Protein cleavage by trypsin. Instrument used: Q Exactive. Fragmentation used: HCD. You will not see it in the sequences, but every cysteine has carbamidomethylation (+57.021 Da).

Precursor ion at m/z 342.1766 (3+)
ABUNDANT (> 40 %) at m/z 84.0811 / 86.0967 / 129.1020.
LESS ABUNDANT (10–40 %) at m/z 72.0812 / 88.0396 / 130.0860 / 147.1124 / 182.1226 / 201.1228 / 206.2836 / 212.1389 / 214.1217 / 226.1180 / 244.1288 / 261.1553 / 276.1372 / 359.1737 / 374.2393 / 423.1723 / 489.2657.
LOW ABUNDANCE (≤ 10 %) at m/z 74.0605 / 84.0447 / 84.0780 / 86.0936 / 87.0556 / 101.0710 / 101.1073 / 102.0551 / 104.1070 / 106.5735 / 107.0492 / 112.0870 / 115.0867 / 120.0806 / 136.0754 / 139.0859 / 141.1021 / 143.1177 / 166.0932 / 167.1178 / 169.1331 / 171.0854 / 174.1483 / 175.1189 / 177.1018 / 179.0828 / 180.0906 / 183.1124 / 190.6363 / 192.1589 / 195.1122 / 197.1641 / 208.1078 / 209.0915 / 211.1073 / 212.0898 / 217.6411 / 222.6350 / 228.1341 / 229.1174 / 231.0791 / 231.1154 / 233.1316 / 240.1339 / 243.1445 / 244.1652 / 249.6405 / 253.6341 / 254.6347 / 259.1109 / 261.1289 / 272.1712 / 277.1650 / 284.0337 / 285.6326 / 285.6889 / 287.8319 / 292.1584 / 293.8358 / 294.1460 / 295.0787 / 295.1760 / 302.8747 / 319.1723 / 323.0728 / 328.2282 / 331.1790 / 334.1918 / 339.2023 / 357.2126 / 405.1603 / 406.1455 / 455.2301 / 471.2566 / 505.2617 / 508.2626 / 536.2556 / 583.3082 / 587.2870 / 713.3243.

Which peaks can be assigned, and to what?
74.0605 y1^2 | 84.0811 immonium K-17 | 86.0967 immonium L/I | 87.0556 immonium N | 88.0396 immonium D | 101.1073 a1 | 129.1020 y1-18 | 130.0860 y1-17 | 147.1124 y1 | 212.0898 b3^2 | 212.1389 b2-64 | 243.1445 y2-18 | 244.1288 y2-17 | 259.1109 b2-17 | 261.1553 y2 | 276.1372 b2 | 357.2126 y3-17 | 359.1737 b3-64 | 374.2393 y3 | 405.1603 b3-18 | 406.1455 b3-17 | 423.1723 b3 | 471.2566 y4-18 | 489.2657 y4 | 508.2626 a4 | 536.2556 b4 | 587.2870 b5-64

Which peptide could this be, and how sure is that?
#1 KM[Oxidation]M[Oxidation]LDLNK - 99%

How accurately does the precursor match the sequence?
theoretical_mz=342.1770; error=-1.3 ppm.